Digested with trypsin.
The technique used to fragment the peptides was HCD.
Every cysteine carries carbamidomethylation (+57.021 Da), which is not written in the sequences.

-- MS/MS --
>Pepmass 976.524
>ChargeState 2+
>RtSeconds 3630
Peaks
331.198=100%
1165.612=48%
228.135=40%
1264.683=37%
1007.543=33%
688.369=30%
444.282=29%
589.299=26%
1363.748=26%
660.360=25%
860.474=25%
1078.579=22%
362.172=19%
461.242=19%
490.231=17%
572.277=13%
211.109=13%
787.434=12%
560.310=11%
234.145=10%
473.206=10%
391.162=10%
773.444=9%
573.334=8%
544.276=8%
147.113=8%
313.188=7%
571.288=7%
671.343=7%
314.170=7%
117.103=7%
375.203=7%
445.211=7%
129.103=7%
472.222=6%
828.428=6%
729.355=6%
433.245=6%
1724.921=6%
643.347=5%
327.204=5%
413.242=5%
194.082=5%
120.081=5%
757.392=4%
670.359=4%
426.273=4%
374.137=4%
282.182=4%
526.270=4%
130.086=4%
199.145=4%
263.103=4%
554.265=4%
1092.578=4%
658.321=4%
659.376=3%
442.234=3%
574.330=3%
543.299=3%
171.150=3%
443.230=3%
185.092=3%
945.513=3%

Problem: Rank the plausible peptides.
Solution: VQFDVVVSAFSLSELPSK (confidence 99%)

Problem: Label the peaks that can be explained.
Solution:
331.198 y3
1165.612 y11
228.135 b2
1264.683 y12
1007.543 y9
688.369 b6
444.282 y4
589.299 b5
1363.748 y13
660.360 y6
860.474 y8
1078.579 y10
362.172 internal FDV
461.242 internal FDVV
490.231 b4
572.277 b5-NH3
211.109 b2-NH3
787.434 b7
234.145 y2
473.206 b4-NH3
391.162 internal QFD
773.444 y7
147.113 y1
313.188 y3-H2O
571.288 b5-H2O
671.343 b6-NH3
314.170 y3-NH3
375.203 b3
129.103 y1-H2O
472.222 b4-H2O
1724.921 y16
413.242 internal DVVV
120.081 immonium F
670.359 b6-H2O
426.273 y4-H2O
130.086 y1-NH3
199.145 internal VV
263.103 internal FD
1092.578 b10
171.150 internal VV-CO
185.092 internal PS
945.513 b9

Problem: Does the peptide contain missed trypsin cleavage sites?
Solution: No.

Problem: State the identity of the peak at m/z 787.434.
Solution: m/z: 787.434 | Ion: b7 | Description: the first 7 residues (VQFDVVV), charge 1+